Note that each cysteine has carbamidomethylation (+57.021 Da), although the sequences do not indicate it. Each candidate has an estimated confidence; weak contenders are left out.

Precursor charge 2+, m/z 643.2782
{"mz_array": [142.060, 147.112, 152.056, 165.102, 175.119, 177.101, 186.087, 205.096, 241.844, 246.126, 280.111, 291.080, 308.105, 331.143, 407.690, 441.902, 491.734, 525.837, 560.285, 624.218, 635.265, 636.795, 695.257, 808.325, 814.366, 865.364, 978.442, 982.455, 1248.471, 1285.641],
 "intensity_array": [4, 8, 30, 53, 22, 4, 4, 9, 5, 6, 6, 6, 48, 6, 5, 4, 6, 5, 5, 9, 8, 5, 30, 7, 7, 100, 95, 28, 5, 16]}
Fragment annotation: 175.119 y1, 624.218 y4, 695.257 y5, 865.364 y7, 978.442 y8, 308.105 b2, 280.111 a2, 331.143 int CLG
Best match: FCLGLACCER (99%)
Modifications: only the fixed ones | Mass error: +0.4 ppm | Backbone bonds with an ion: 5 of 9 | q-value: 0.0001 | Taxon: Caenorhabditis elegans | Observed mass: 1284.542 Da | Stretches of unproven order: F1-C2, G4-L5, C7-E9

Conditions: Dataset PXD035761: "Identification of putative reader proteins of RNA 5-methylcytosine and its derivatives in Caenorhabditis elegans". Organism: Caenorhabditis elegans. Sample details: material: whole worm lysate, RNA bait pulldown; time: gravid adult; medium: NGM plates with E. coli HB101. The enzyme used for digestion was trypsin. Spectrometer: Q Exactive. Multiply charged fragments may be listed at their singly charged m/z, since the data were charge-deconvoluted.